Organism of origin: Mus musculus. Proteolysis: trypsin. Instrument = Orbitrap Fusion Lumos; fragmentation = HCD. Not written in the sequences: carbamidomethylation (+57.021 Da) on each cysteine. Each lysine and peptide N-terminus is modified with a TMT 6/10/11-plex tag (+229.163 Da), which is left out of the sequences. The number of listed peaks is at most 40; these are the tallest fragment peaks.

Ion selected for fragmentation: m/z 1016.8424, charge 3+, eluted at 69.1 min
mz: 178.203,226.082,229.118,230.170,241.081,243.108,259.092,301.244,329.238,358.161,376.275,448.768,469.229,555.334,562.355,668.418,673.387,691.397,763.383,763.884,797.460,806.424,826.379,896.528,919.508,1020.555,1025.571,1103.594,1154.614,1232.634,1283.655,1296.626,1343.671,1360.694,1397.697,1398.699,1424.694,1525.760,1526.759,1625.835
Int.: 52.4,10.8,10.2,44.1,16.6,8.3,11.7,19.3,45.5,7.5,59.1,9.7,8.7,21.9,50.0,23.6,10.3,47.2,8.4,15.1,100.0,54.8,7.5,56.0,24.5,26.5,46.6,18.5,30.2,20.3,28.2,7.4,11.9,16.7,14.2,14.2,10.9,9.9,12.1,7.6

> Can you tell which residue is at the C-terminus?
Residue: lysine (K).

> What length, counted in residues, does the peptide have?
The peptide is 21 residues long.

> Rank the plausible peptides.
VPELEVEEENQVQEM[Oxidation]TLDEWK
Match confidence: 0.99

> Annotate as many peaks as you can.
376.28: y1
562.36: y2
691.40: y3
806.42: y4
919.51: y5
1020.56: y6
1296.63: y8
1424.69: y9
329.24: b1
555.33: b3
668.42: b4
797.46: b5
896.53: b6
1025.57: b7
1154.61: b8
1283.66: b9
1397.70: b10
1525.76: b11
673.39: y3-H2O
1103.59: y7-CH4SO
1232.63: y8-CH4SO
1360.69: y9-CH4SO
301.24: a1
229.12: int EV
241.08: int EE-H2O
243.11: int NQ
259.09: int EE
358.16: int EVE
469.23: int PELE
230.17: intact tag
1398.70: b10 13C
1526.76: b11 13C